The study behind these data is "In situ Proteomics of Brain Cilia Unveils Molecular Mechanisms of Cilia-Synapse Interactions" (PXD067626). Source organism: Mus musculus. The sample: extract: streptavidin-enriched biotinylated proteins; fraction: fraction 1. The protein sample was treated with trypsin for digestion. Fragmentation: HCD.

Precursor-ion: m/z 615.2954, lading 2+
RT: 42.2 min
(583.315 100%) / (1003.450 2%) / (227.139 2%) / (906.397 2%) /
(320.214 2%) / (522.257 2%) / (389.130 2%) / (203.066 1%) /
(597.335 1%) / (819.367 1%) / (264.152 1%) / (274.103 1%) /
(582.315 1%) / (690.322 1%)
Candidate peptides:
#1 [+42.0106]-ALPSESAEMPR (probable)
Mods: acetylation on the N-terminus; Theoretical neutral mass: 1228.5758 Da; Error: +0.4 ppm; Explained intensity: 9%; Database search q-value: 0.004; Precursor neutral mass: 1228.576 Da; Stretches of unproven order: A1-L2, S6-R11
Labelled peaks: 1003.450 is y9, 227.139 is b2, 906.397 is y8, 522.257 is b5-H2O, 819.367 is y7, 690.322 is y6